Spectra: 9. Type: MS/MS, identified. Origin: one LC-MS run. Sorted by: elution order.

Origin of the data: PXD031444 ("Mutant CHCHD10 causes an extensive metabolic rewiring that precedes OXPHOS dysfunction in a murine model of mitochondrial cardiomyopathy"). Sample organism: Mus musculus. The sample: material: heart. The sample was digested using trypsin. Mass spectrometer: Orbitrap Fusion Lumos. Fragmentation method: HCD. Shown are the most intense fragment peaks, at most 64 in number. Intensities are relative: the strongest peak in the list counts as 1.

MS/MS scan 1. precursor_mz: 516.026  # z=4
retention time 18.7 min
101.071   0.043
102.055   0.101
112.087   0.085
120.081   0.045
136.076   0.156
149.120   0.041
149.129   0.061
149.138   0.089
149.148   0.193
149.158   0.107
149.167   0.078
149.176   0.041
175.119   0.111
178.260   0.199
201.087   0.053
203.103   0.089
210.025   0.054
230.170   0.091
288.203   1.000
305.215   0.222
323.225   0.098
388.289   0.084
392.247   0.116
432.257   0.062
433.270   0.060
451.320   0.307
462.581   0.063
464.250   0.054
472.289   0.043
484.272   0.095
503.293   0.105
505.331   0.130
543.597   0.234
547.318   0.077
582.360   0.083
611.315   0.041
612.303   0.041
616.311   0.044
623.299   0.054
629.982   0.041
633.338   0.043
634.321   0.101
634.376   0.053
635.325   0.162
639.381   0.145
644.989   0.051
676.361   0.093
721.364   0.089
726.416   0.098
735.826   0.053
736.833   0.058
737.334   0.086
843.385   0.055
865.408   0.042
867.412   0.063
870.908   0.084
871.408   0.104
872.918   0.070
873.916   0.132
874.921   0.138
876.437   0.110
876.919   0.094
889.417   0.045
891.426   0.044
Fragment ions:
  451.320 y(1)
  305.215 whole tag
  102.055 Imm-E
  484.272 y(5)^2
  676.361 b(3)
  112.087 Imm-R-NH3
  547.318 b(2)
  462.581 y(8)^3
  433.270 b(1)
  120.081 Imm-F
  101.071 Imm-Q
  611.315 y(7)-NH3^2
  612.303 b(7)^2
What it could be:
  [TMTpro]-QNEFRDEAC[Carbamidomethyl]RK[TMTpro] (good, 90%)
PTMs: a TMTpro tag on the N-terminus, carbamidomethylation on C9 and a TMTpro tag on K11
Molecular formula: C74[13C]14H143N23[15N]4O27S
Backbone bonds with an ion: 6 of 10

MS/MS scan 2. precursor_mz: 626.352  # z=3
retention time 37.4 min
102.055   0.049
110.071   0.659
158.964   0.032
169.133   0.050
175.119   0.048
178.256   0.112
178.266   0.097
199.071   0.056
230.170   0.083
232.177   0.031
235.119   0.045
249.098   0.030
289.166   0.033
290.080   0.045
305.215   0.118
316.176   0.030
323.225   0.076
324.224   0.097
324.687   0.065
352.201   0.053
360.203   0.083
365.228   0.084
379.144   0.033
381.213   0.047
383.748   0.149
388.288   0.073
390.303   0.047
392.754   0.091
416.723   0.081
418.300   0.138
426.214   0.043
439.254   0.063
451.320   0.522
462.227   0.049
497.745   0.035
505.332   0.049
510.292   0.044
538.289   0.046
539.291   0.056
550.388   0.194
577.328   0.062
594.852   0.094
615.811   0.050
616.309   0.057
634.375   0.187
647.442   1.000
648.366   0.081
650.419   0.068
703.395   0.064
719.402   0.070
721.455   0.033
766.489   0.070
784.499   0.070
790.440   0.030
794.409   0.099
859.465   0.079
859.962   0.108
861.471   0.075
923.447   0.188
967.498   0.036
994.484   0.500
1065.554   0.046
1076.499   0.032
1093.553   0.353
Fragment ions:
  647.442 y(3)
  110.071 Imm-H
  451.320 y(1)
  994.484 b(6)
  1093.553 b(7)
  550.388 y(2)
  923.447 b(5)
  634.375 b(3)
  418.300 b(1)
  305.215 whole tag
  794.409 b(4)
  324.224 y(3)^2
  392.754 y(4)^2
  784.499 y(4)
  766.489 y(4)-H2O
  616.309 b(8)^2+i
  615.811 b(8)^2
  505.332 b(2)
  102.055 Imm-E
  390.303 a(1)
  1065.554 a(7)
  235.119 internal HP
  290.080 internal EC[Carbamidomethyl]
What it could be:
  [TMTpro]-ISEC[Carbamidomethyl]EAVHPVK[TMTpro] (firm, 99%)
PTMs: a TMTpro tag on the N-terminus, carbamidomethylation on C4 and a TMTpro tag on K11
Molecular formula: C70[13C]14H139N17[15N]4O24S
Backbone bonds with an ion: 10 of 10

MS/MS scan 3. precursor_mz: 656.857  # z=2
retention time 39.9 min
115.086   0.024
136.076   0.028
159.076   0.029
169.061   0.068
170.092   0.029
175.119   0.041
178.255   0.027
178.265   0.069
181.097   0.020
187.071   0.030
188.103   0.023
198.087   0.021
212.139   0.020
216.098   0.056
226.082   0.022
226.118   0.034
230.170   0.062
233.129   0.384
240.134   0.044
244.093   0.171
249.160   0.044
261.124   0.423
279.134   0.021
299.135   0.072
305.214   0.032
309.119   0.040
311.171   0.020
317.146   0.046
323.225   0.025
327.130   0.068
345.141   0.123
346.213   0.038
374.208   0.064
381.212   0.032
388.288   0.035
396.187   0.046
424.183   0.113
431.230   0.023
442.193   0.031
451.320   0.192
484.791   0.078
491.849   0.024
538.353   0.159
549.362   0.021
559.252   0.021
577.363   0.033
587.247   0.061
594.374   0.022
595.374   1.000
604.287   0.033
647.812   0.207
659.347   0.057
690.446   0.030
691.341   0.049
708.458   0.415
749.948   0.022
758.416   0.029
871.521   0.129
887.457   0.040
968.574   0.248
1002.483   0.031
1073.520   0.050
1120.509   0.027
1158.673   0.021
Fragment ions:
  595.374 y(3)
  261.124 internal PY
  708.458 y(4)
  233.129 internal PY-CO
  968.574 y(6)
  451.320 y(1)
  244.093 b(3)
  538.353 y(2)
  871.521 y(5)
  345.141 b(4)
  424.183 b(5)-H2O
  484.791 y(6)^2
  169.061 b(2)-H2O
  327.130 b(4)-H2O
  374.208 internal PYI
  587.247 b(6)-H2O
  216.098 a(3)
  317.146 a(4)
  577.363 y(3)-H2O
  305.214 whole tag
  442.193 b(5)
  690.446 y(4)-H2O
  187.071 b(2)
  159.076 a(2)
  136.076 Imm-Y
  431.230 internal PYIG
  226.082 b(3)-H2O
What it could be:
  [Acetyl]-SGGTPYIGSK[TMTpro] (firm, 99%)
PTMs: acetylation on the N-terminus and a TMTpro tag on K10
Molecular formula: C52[13C]7H94N12[15N]2O19
Backbone bonds with an ion: 8 of 9

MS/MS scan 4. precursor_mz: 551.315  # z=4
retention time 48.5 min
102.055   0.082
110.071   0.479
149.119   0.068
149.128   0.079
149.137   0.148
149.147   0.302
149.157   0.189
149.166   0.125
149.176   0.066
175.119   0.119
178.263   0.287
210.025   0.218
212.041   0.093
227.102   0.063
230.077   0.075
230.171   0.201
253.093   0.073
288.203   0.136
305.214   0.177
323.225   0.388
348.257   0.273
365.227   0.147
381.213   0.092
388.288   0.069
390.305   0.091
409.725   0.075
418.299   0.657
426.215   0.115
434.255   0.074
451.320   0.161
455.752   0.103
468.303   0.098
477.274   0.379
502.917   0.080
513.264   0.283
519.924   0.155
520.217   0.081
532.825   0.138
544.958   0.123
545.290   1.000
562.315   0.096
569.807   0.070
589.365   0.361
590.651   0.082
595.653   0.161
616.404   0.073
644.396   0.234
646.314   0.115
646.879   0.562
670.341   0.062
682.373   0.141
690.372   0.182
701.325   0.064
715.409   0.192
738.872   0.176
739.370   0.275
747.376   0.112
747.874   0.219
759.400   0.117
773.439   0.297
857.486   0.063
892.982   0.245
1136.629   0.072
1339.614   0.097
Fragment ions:
  418.299 b(1)
  646.879 y(8)^2
  110.071 Imm-H
  477.274 y(9)^3
  589.365 y(7)^2
  773.439 b(4)
  513.264 b(6)^2
  892.982 y(12)^2
  644.396 b(3)
  715.409 y(9)^2
  305.214 whole tag
  451.320 y(1)
  595.653 y(12)^3
  532.825 y(6)^2
  455.752 b(5)^2
  468.303 y(5)^2
  390.305 a(1)
  102.055 Imm-E
  616.404 a(3)
  569.807 b(7)^2
What it could be:
  [TMTpro]-IPEEHDLESQIRK[TMTpro] (firm, 99%)
PTMs: a TMTpro tag on the N-terminus and a TMTpro tag on K13
Molecular formula: C84[13C]14H162N22[15N]4O30
Backbone bonds with an ion: 8 of 12

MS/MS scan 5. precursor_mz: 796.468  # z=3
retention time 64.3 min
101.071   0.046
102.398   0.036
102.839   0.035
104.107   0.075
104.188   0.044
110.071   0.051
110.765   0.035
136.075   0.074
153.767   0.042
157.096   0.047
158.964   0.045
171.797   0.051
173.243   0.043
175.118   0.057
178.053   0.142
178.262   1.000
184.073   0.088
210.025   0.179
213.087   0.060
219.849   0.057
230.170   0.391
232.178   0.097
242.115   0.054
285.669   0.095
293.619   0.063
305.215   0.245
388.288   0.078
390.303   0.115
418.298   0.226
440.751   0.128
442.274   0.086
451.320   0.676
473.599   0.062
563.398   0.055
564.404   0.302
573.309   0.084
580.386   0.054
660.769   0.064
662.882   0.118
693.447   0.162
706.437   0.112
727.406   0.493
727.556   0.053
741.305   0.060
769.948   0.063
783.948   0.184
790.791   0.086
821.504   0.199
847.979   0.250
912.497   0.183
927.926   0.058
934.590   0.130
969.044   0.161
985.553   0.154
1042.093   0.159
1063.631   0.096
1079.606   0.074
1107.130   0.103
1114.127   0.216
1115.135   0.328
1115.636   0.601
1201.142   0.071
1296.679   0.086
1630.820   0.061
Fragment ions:
  451.320 y(1)
  727.406 b(7)^2
  564.404 y(2)
  847.979 b(9)^2
  305.215 whole tag
  418.298 b(1)
  821.504 y(4)
  783.948 b(8)^2
  912.497 b(10)^2
  693.447 y(3)
  969.044 b(11)^2
  985.553 y(11)^2
  934.590 y(5)
  662.882 b(6)^2
  390.303 a(1)
  1063.631 y(6)
  790.791 precursor-NH3^3
  101.071 Imm-Q
What it could be:
  [TMTpro]-LSEK[TMTpro]EEEIQELK[TMTpro] (firm, 99%)
PTMs: a TMTpro tag on the N-terminus, a TMTpro tag on K4 and a TMTpro tag on K12
Molecular formula: C87[13C]21H182N18[15N]6O34
Backbone bonds with an ion: 7 of 11

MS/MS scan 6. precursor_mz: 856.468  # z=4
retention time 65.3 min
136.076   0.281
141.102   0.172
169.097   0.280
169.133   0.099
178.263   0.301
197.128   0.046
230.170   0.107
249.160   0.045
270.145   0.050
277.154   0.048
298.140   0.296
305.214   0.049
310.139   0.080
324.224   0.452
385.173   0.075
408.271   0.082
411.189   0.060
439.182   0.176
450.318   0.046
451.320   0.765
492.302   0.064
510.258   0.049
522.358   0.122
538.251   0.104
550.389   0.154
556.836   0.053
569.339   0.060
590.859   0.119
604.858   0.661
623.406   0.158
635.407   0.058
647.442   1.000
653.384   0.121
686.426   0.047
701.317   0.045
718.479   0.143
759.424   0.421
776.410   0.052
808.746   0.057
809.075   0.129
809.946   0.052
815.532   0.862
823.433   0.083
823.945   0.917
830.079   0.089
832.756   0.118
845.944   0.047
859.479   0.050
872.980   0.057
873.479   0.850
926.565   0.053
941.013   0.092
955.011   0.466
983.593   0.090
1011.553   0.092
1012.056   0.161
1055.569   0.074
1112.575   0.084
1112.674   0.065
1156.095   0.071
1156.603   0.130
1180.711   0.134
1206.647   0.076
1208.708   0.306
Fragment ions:
  647.442 y(3)
  823.945 b(14)^2
  815.532 y(5)
  873.479 b(15)^2
  451.320 y(1)
  604.858 b(10)^2
  955.011 b(16)^2
  324.224 y(3)^2
  759.424 b(13)^2
  1208.708 b(10)
  298.140 internal PAE
  136.076 Imm-Y
  169.097 internal PA
  439.182 internal PPDE
  141.102 internal PA-CO
  1012.056 b(17)^2+i
  550.389 y(2)
  718.479 y(4)
  1180.711 a(10)
  1156.603 b(20)^2+i
  653.384 b(11)^2
  538.251 internal PPDEV
  169.133 internal PV-CO
  1011.553 b(17)^2
  983.593 b(7)
  1112.575 b(19)^2
  408.271 y(5)^2
  310.139 internal PPD
  385.173 internal SPAE
  1156.095 b(20)^2
  1112.674 y(8)
  492.302 b(7)^2
  569.339 b(9)^2
  556.836 y(8)^2
  926.565 y(6)-H2O
  305.214 whole tag
  277.154 internal YL
  686.426 b(4)
  197.128 internal PV
  249.160 internal YL-CO
  701.317 internal PPDEVY
What it could be:
  [TMTpro]-GPARPSLPGAPPDEVYLSDSPAEPAPVK[TMTpro] (firm, 99%)
PTMs: a TMTpro tag on the N-terminus and a TMTpro tag on K28
Molecular formula: C142[13C]14H246N34[15N]4O47
Backbone bonds with an ion: 17 of 27

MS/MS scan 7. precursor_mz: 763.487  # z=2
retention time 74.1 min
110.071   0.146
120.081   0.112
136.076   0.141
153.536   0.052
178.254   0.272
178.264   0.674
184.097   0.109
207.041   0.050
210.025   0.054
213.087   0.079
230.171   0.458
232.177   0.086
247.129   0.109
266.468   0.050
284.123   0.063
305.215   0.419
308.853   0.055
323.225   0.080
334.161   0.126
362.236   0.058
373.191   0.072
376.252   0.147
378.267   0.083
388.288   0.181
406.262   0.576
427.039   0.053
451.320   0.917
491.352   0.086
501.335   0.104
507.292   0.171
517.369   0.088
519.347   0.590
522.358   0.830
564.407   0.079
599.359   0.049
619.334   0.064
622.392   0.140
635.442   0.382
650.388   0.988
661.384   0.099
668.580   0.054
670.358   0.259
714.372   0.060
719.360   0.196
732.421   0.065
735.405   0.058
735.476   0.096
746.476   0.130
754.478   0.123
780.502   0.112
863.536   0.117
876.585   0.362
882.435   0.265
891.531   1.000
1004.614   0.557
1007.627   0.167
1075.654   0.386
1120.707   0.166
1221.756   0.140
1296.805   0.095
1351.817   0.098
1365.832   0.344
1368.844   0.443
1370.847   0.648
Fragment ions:
  891.531 b(5)
  650.388 b(3)
  451.320 y(1)
  522.358 y(2)
  519.347 b(2)
  406.262 b(1)
  1004.614 b(6)
  305.215 whole tag
  1075.654 b(7)
  635.442 y(3)
  876.585 y(5)
  1007.627 y(6)
  1120.707 y(7)
  622.392 a(3)
  746.476 y(4)-NH3
  754.478 precursor-H2O^2
  863.536 a(5)
  501.335 b(2)-H2O
  491.352 a(2)
  378.267 a(1)
  373.191 internal MLQ
What it could be:
  [TMTpro]-TLMLQIAK[TMTpro] (firm, 99%)
PTMs: a TMTpro tag on the N-terminus and a TMTpro tag on K8
Molecular formula: C57[13C]14H126N12[15N]4O17S
Backbone bonds with an ion: 6 of 7

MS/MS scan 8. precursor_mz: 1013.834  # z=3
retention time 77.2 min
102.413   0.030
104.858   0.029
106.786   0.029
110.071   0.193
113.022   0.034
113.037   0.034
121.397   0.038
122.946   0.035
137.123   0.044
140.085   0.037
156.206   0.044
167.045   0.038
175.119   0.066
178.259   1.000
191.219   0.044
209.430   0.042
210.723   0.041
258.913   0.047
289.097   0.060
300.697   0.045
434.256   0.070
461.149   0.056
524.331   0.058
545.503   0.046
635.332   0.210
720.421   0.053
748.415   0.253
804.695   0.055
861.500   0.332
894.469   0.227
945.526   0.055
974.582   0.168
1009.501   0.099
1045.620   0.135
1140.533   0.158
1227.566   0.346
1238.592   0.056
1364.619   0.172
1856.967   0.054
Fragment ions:
  1227.566 y(11)
  861.500 b(5)
  748.415 b(4)
  894.469 y(8)
  635.332 b(3)
  110.071 Imm-H
  1364.619 y(12)
  974.582 b(6)
  1140.533 y(10)
  1045.620 b(7)
  1009.501 y(9)
  434.256 b(1)
  175.119 y(1)
  289.097 internal C[Carbamidomethyl]Q
  720.421 a(4)
What it could be:
  [TMTpro]-ENSLILAGGDC[Carbamidomethyl]QLHSMDLETGAFTR (firm, 99%)
PTMs: a TMTpro tag on the N-terminus and carbamidomethylation on C11
Molecular formula: C122[13C]7H208N34[15N]2O44S2
Backbone bonds with an ion: 12 of 24

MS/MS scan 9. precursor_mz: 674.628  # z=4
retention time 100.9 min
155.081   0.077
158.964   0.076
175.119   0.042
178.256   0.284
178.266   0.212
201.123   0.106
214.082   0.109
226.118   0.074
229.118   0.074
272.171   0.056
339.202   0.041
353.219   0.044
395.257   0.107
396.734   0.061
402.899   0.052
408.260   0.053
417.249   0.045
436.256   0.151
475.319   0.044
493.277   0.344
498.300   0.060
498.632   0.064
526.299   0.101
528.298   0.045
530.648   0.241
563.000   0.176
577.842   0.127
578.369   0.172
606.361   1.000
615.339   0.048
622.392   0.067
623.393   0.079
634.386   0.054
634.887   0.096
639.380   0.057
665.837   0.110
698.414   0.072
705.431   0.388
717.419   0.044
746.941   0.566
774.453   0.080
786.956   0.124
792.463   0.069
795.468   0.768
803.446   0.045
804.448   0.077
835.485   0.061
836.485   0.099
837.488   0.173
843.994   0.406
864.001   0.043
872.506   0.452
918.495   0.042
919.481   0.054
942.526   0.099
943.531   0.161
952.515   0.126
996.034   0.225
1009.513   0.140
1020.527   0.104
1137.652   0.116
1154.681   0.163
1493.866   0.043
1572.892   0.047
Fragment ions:
  606.361 b(3)
  795.468 y(14)^2
  746.941 y(13)^2
  872.506 y(16)^2
  843.994 y(15)^2
  705.431 b(4)
  493.277 b(2)
  530.648 y(14)^3
  996.034 y(18)^2
  563.000 y(15)^3
  578.369 a(3)
  1154.681 y(10)
  436.256 b(1)
  1009.513 b(7)
  577.842 y(10)^2
  952.515 y(17)^2
  786.956 y(14)-NH3^2
  1137.652 y(10)-NH3
  774.453 b(5)-H2O
  155.081 internal GP
  226.118 internal PQ
  698.414 y(12)^2
  792.463 b(5)
  498.632 y(13)^3+i
  835.485 y(15)-NH3^2
  498.300 y(13)^3
  272.171 y(2)
  634.386 y(11)^2
  408.260 a(1)
  615.339 y(5)-NH3
  1572.892 y(14)-NH3
  175.119 y(1)
  339.202 internal PQL
What it could be:
  [TMTpro]-MGLVSC[Carbamidomethyl]GPPPQLPLAQIFGRPR (firm, 99%)
PTMs: a TMTpro tag on the N-terminus and carbamidomethylation on C6
Molecular formula: C115[13C]7H200N32[15N]2O30S2
Backbone bonds with an ion: 14 of 21